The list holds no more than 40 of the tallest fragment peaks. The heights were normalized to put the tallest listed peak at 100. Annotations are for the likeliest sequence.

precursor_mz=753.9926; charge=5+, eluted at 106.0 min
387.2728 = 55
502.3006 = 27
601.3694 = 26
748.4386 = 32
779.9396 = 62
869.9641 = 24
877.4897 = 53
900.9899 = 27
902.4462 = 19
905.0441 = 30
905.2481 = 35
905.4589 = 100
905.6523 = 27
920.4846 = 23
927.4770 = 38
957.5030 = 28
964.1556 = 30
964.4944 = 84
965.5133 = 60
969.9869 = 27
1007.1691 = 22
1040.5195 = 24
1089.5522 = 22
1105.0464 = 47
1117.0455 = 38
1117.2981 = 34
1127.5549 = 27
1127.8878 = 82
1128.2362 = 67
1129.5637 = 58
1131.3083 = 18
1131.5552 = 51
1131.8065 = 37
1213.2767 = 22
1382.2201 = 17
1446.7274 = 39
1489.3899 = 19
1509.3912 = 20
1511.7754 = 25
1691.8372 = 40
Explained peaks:
387.2728 → c3
502.3006 → c4
601.3694 → c5
748.4386 → c6
779.9396 → z16²⁺
869.9641 → c14²⁺
877.4897 → c7
920.4846 → z26³⁺
927.4770 → c15²⁺
957.5030 → z19²⁺
964.1556 → c25³⁺
964.4944 → c25³⁺ isotope
1007.1691 → z28³⁺
1040.5195 → c17²⁺
1105.0464 → c18²⁺
1127.5549 → z31³⁺
1127.8878 → z31³⁺ isotope
Candidates, best first:
1. KLQDVFEMRFAKMPDEPEEPVVAVSSPAVPPPTK | fairly high
Protein: Bromodomain-containing protein 4 (BRD4, O60885) | Protein positions: 445-478 | Precursor neutral mass: 3764.927 Da | Order not fixed by the main ion series: K1-Q3, R9-P14, E16-P17, E19-S25, S26-K34

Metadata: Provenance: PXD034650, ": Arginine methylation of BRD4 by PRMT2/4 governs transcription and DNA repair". Sample: Homo sapiens. Sample conditions: strain: HEK293T; material: Myc-BRD4 immunoprecipitate gel band; genotype: overexpression of Myc-BRD4. Digestion: trypsin. Mass spectrometer: Orbitrap Fusion Lumos. Fragmentation method: ETD.